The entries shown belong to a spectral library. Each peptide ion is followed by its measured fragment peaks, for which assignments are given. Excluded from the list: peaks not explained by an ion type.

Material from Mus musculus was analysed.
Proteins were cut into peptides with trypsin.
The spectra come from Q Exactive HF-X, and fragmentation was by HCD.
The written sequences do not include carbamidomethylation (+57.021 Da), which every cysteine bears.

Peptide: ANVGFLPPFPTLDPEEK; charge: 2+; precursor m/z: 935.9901
peak_mz:120.081 | height:566 | annotation:imm F
peak_mz:129.103 | height:258 | annotation:y1-18
peak_mz:147.113 | height:120 | annotation:y1
peak_mz:186.088 | height:137 | annotation:b2
peak_mz:304.165 | height:120 | annotation:int. VGF
peak_mz:342.181 | height:96 | annotation:b4
peak_mz:472.219 | height:179 | annotation:b5-17
peak_mz:489.247 | height:153 | annotation:b5
peak_mz:502.254 | height:193 | annotation:y4
peak_mz:574.335 | height:153 | annotation:a6
peak_mz:585.303 | height:310 | annotation:b6-17
peak_mz:602.331 | height:143 | annotation:b6
peak_mz:635.325 | height:309 | annotation:y11^2
peak_mz:1172.579 | height:104 | annotation:y10
peak_mz:1269.642 | height:999 | annotation:y11
Confidence in the match: high, 90%

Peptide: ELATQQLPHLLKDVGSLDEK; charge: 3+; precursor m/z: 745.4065
peak_mz:101.071 | height:144 | annotation:imm Q
peak_mz:102.055 | height:151 | annotation:a1
peak_mz:110.072 | height:264 | annotation:imm H
peak_mz:129.102 | height:512 | annotation:y1-18
peak_mz:147.113 | height:260 | annotation:y1
peak_mz:215.140 | height:999 | annotation:a2
peak_mz:225.124 | height:162 | annotation:b2-18
peak_mz:243.134 | height:484 | annotation:b2
peak_mz:276.156 | height:329 | annotation:y2
peak_mz:391.182 | height:184 | annotation:y3
peak_mz:397.208 | height:185 | annotation:b4-18
peak_mz:648.322 | height:130 | annotation:y6
peak_mz:725.899 | height:617 | annotation:y13^2
peak_mz:782.443 | height:242 | annotation:y14^2
peak_mz:837.960 | height:252 | annotation:y15-17^2
peak_mz:846.472 | height:276 | annotation:y15^2
peak_mz:862.417 | height:180 | annotation:y8
peak_mz:901.990 | height:430 | annotation:y16-17^2
peak_mz:910.500 | height:177 | annotation:y16^2
peak_mz:961.026 | height:361 | annotation:y17^2
peak_mz:987.541 | height:121 | annotation:y18-18^2
peak_mz:990.506 | height:124 | annotation:y9
peak_mz:996.543 | height:531 | annotation:y18^2
peak_mz:1450.787 | height:155 | annotation:y13
Confidence in the match: very high, 99%

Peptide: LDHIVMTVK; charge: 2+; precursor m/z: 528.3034
peak_mz:110.072 | height:408 | annotation:imm H
peak_mz:129.102 | height:999 | annotation:y1-18
peak_mz:130.087 | height:348 | annotation:y1-17
peak_mz:147.113 | height:647 | annotation:y1
peak_mz:201.124 | height:78 | annotation:a2
peak_mz:246.181 | height:187 | annotation:y2
peak_mz:348.171 | height:70 | annotation:b3-18
peak_mz:366.177 | height:351 | annotation:b3
peak_mz:414.245 | height:569 | annotation:y7^2
peak_mz:471.757 | height:162 | annotation:y8^2
peak_mz:478.270 | height:243 | annotation:y4
peak_mz:479.263 | height:137 | annotation:b4
peak_mz:519.293 | height:147 | annotation:precursor-18^2
peak_mz:577.339 | height:292 | annotation:y5
peak_mz:578.335 | height:151 | annotation:b5
peak_mz:690.424 | height:224 | annotation:y6
peak_mz:709.370 | height:116 | annotation:b6
peak_mz:792.410 | height:110 | annotation:b7-18
peak_mz:810.419 | height:89 | annotation:b7
peak_mz:827.483 | height:81 | annotation:y7
Confidence in the match: high, 90%

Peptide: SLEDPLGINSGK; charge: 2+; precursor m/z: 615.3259
peak_mz:102.055 | height:300 | annotation:imm E
peak_mz:129.102 | height:340 | annotation:y1-18
peak_mz:130.087 | height:89 | annotation:y1-17
peak_mz:147.113 | height:169 | annotation:y1
peak_mz:173.129 | height:999 | annotation:a2
peak_mz:201.124 | height:569 | annotation:b2
peak_mz:326.171 | height:69 | annotation:int. DPL
peak_mz:330.168 | height:62 | annotation:b3
peak_mz:393.230 | height:159 | annotation:y8^2
peak_mz:405.209 | height:161 | annotation:y4
peak_mz:445.197 | height:71 | annotation:b4
peak_mz:575.317 | height:204 | annotation:y6
peak_mz:688.401 | height:78 | annotation:y7
peak_mz:785.452 | height:595 | annotation:y8
peak_mz:900.479 | height:190 | annotation:y9
peak_mz:1029.523 | height:205 | annotation:y10
Confidence in the match: very high, 99%